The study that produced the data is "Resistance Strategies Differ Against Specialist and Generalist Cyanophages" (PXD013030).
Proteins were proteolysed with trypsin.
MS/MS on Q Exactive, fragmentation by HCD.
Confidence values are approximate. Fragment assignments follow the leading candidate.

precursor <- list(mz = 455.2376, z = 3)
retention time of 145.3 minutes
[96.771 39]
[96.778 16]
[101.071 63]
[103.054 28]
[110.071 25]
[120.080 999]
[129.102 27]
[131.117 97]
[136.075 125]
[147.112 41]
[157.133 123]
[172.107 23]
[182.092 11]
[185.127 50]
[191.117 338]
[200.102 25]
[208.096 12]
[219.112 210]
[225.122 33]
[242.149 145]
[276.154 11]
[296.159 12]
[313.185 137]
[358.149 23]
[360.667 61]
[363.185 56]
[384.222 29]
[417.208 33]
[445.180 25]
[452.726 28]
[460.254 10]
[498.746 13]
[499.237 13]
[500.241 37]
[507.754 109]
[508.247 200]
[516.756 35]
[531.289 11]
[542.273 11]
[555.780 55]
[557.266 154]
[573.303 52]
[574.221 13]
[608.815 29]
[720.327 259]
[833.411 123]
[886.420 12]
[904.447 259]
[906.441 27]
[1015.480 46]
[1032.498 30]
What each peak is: immonium Q = 101.071 | immonium H = 110.071 | immonium F = 120.080 | y1-H2O = 129.102 | immonium Y = 136.075 | y1 = 147.112 | internal AL-CO = 157.133 | internal QA-CO = 172.107 | internal AL = 185.127 | a2 = 191.117 | internal QA = 200.102 | b2 = 219.112 | internal LQ = 242.149 | y2 = 276.154 | internal ALQ = 313.185 | internal YGH = 358.149 | y6^2 = 360.667 | y3 = 363.185 | internal ALQA = 384.222 | y7^2 = 417.208 | internal YGHS = 445.180 | y8^2 = 452.726 | b4 = 460.254 | y4 = 500.241 | y9-H2O^2 = 507.754 | y9-NH3^2 = 508.247 | y9^2 = 516.756 | b5 = 531.289 | y5 = 557.266 | y10^2 = 573.303 | y11^2 = 608.815 | y6 = 720.327 | y7 = 833.411 | y8 = 904.447 | y9-NH3 = 1015.480 | y9 = 1032.498
Peptide candidates:
1. FALQALYGHSEK, almost certain, 99%
Modifications: none | Formula: C63H94N16O18 | Theoretical neutral mass: 1362.6932 Da | Precursor mass error: -1.6 ppm | Explained intensity: 91% | Bond coverage: 11 of 11 | Neutral mass: 1362.691 Da